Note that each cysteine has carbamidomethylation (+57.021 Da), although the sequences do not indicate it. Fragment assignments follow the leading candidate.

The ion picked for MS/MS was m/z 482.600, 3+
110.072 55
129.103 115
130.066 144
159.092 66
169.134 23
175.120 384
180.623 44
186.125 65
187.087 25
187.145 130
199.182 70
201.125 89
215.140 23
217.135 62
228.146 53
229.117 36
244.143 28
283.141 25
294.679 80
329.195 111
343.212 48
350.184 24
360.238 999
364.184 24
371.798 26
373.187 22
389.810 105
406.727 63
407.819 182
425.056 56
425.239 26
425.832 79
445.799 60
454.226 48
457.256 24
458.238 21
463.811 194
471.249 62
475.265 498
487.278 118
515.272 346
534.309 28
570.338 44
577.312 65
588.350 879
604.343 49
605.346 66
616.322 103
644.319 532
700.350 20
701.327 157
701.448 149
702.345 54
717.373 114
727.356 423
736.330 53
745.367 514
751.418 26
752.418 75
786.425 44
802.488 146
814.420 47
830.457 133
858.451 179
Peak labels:
* 175.12 = y_1
* 360.24 = y_3
* 180.62 = y_3^2+
* 475.27 = y_4
* 588.35 = y_5
* 294.68 = y_5^2+
* 802.49 = y_7
* 228.15 = b_2
* 329.20 = b_3
* 515.27 = b_4
* 644.32 = b_5
* 745.37 = b_6
* 373.19 = b_6^2+
* 858.45 = b_7
* 343.21 = y_3-NH3
* 457.26 = y_4-H2O
* 458.24 = y_4-NH3
* 570.34 = y_5-H2O
* 727.36 = b_6-H2O
* 364.18 = b_6-H2O^2+
* 487.28 = a_4
* 616.32 = a_5
* 717.37 = a_6
* 830.46 = a_7
* 186.13 = internal GK
* 187.15 = internal TI-CO
* 201.13 = internal LD-CO
* 215.14 = internal TI
* 229.12 = internal LD
* 159.09 = W immonium
Putative IDs:
- RATWETILDGKR - fairly confident, 90%
Elemental formula: C63H104N20O19
Theoretical neutral mass: 1444.7787 Da
Intensity explained: 73%
From protein: Polycomb protein SUZ12 (SUZ12, Q15022)
Residues: 331-342

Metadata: The sample material stems from Homo sapiens. The proteins were cleaved with trypsin. Fragmentation was done with HCD.